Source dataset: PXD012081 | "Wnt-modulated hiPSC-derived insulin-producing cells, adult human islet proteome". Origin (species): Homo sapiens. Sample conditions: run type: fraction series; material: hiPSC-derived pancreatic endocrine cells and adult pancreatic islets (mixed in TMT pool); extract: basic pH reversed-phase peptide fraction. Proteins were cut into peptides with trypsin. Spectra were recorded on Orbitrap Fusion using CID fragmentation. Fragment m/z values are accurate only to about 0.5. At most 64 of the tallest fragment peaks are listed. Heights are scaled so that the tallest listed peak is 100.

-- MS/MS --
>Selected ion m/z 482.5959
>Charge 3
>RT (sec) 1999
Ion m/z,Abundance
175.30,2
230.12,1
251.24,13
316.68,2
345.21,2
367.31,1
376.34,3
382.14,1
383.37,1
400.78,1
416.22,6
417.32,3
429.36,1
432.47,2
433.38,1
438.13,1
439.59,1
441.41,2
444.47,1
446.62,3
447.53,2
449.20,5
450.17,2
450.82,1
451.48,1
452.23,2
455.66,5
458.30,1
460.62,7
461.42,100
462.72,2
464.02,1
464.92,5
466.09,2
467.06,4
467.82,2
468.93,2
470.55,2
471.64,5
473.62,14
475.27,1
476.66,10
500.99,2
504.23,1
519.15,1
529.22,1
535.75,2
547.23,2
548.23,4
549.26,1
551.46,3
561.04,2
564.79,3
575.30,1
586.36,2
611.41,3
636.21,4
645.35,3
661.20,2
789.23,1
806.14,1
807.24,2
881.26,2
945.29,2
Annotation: 251.24 y4++, 473.62 b6++, 476.66 precursor-H2O+++, 551.46 y9++, 945.29 b6
Peptide: [+229.1629]-DIQM[+15.9949]PDGIRR [90%]
Modifications: a TMT 6/10/11-plex tag on the N-terminus and oxidation on M4
Monoisotopic mass: 1444.7659 Da
Precursor error: -0.0 ppm
Intensity explained: 16%
Bonds covered: 2 of 9
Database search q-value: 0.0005
Neutral mass: 1444.766 Da
Residues the ladder does not order: I2-D6, G7-R10